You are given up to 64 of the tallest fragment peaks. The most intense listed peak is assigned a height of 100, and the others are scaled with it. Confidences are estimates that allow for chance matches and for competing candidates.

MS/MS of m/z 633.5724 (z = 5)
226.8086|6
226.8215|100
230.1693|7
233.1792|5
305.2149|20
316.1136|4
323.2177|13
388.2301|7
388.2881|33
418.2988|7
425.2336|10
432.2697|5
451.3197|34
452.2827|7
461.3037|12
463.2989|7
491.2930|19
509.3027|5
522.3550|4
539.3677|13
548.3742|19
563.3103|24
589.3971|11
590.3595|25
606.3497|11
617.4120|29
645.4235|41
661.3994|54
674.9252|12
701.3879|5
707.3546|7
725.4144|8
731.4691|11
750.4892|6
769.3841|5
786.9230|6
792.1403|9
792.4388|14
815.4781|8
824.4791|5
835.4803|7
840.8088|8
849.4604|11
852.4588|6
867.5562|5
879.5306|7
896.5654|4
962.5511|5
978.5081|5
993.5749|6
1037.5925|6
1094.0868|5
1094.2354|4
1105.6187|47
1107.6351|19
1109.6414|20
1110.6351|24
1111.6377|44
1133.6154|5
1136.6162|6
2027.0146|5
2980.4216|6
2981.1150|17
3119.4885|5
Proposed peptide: [TMTpro]-WVAMGEEYK[TMTpro]LDGVK[TMTpro]PPK[TMTpro]
Chance of being right: 0.99
Alternatives: none close
Calculated mass: 3162.8258 Da
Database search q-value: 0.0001
Precursor neutral mass: 3162.826 Da
Residues whose order the peaks leave open: E7-K9, G12-V13
Assignments: {"305.2149": "intact tag", "316.1136": "internal GEE", "323.2177": "y3++", "451.3197": "y1", "463.2989": "a1", "491.2930": "b1", "539.3677": "y4++", "548.3742": "y2", "589.3971": "internal GVK[TMTpro]", "590.3595": "b2", "617.4120": "y6++", "645.4235": "y3", "661.3994": "b3", "674.9252": "y7++", "725.4144": "internal EYK[TMTpro]", "731.4691": "y8++", "792.4388": "b4", "824.4791": "internal YK[TMTpro]LD", "849.4604": "b5", "978.5081": "b6"}

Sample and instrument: Enzyme: trypsin. The instrument was Orbitrap Fusion Lumos.